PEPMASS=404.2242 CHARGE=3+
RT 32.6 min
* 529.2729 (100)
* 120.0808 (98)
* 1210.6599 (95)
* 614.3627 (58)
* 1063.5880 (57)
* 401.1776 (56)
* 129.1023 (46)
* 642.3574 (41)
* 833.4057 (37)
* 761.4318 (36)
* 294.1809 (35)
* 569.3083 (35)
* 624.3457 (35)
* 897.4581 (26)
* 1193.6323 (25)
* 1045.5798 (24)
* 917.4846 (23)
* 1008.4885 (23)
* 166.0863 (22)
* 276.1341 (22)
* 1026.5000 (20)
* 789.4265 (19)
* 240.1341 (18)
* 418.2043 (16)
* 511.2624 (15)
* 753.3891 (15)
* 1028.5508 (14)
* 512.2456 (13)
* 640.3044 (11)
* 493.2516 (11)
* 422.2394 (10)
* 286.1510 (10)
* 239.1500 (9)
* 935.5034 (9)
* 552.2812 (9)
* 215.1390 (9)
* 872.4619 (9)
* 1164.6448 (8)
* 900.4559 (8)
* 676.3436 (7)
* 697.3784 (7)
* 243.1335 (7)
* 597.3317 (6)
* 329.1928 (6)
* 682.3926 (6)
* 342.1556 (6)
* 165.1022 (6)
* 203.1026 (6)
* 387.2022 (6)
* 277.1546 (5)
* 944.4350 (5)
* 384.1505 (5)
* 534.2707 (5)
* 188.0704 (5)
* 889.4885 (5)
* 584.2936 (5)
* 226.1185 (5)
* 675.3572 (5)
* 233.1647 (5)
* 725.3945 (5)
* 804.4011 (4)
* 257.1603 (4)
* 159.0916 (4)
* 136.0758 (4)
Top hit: REDKIFQKF [99%]
Mods: none
Elemental formula: C56H87N15O15
Precursor error: +0.1 ppm
Intensity explained: 64%
Bonds covered: 7 of 8
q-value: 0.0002
Protein's organism: Homo sapiens
Precursor neutral mass: 1209.651 Da
Peak assignments: Imm-F at 120.0808, y1 at 166.0863, int(QK) at 257.1603, int(FQ) at 276.1341, y2-17 at 277.1546, b2 at 286.1510, y2 at 294.1809, b3-17 at 384.1505, b3 at 401.1776, y3 at 422.2394, b4-18 at 511.2624, b4-17 at 512.2456, b4 at 529.2729, y4-17 at 552.2812, y4 at 569.3083, a5 at 614.3627, b5-18 at 624.3457, b5 at 642.3574, y5 at 682.3926, a6 at 761.4318, b6 at 789.4265, a7 at 889.4885, b7-17 at 900.4559, b7 at 917.4846, b8-17 at 1028.5508, b8 at 1045.5798, precursor at 1210.6599

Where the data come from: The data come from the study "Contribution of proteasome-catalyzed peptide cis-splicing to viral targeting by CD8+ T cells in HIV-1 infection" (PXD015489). The analysed material came from Homo sapiens. Sample details: strain: C8166; material: T cell line cells; treatment: uninfected; extract: HLA class I-bound peptides (W6/32 immunoprecipitation). The experiment did not involve protease digestion of the sample. Analysis was carried out on Orbitrap Fusion Lumos.